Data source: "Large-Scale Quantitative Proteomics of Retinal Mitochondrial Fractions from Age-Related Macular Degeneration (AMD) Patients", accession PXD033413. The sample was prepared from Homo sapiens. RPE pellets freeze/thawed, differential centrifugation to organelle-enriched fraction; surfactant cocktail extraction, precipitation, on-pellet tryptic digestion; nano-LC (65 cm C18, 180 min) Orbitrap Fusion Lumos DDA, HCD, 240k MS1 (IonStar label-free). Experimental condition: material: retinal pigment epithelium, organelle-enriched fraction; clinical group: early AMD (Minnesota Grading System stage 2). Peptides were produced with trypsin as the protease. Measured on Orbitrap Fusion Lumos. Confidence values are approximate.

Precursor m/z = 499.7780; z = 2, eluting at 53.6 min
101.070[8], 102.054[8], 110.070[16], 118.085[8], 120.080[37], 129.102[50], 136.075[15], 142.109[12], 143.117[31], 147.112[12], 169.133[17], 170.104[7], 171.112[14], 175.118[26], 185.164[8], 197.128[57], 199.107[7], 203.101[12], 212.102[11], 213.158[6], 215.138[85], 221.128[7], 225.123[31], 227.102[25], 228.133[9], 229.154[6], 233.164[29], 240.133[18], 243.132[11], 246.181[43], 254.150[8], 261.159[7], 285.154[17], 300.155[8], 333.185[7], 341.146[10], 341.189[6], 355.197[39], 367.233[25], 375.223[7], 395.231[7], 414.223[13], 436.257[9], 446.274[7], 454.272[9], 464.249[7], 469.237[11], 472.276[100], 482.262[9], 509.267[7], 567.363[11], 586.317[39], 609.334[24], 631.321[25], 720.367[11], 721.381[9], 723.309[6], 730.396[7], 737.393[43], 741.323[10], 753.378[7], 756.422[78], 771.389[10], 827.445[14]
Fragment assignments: 102.054: a1; 118.085: y1; 215.138: a2; 225.123: b2-H2O; 229.154: y2-NH3; 243.132: b2; 246.181: y2; 285.154: internal GLN; 300.155: b3; 341.146: internal NPE; 355.197: internal PEK; 375.223: y3; 395.231: b4-H2O; 469.237: internal NPEK; 472.276: y4; 509.267: b5-H2O; 586.317: y5; 753.378: b7; 756.422: y7
Proposed sequence: ELGLNPEKV
Probability correct: 99%
Modifications: none; Theoretical neutral mass: 997.5444 Da; Cleavages seen: 7 of 8; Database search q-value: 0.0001; Source protein: Acetyl-CoA acetyltransferase, cytosolic (ACAT2, Q9BWD1); Location: 334-342; Measured neutral mass: 997.541 Da; Peptide ends: one end was not made by the enzyme; Residues whose order the peaks leave open: E1-L2